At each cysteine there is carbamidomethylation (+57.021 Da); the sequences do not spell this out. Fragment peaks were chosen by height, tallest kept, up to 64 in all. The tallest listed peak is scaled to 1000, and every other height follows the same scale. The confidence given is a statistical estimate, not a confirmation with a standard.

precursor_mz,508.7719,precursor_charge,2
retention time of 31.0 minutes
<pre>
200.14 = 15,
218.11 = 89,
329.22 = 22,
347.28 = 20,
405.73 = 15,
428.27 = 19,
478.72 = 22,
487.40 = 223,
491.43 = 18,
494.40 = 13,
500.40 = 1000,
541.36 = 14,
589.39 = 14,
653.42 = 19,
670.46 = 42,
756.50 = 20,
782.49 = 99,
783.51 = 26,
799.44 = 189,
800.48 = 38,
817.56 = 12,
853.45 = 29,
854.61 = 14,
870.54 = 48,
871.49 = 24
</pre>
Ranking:
1. (carb)-RVEIEEAK [fairly high]
Modified residues: carbamylation on the N-terminus | Chemical formula: C42H73N13O16 | Monoisotopic mass: 1015.5298 Da | Error: -0.6 ppm | Share of listed intensity explained: 32% | Neutral mass: 1015.529 Da
Annotation:
218.11: y2
347.28: y3
428.27: b3
541.36: b4
670.46: b5
799.44: b6
870.54: b7
329.22: y3-18
653.42: b5-17
782.49: b6-17
853.45: b7-17
783.51: b6-17 13C
854.61: b7-17 13C
871.49: b7 13C

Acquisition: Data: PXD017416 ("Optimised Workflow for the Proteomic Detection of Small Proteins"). Species: Bacillus subtilis subsp. subtilis str. 168. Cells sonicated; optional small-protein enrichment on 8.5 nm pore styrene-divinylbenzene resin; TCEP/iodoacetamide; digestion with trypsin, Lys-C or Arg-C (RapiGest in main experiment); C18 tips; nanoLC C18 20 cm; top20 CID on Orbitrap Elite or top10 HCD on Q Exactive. Conditions of this sample: strain: 168 trp+; material: cells; extract: Lys-C digest; method: LTQ Orbitrap Elite, CID. Enzymatic digestion was performed using trypsin. The peptide ions were fragmented by CID. Fragment m/z values are accurate only to about 0.5.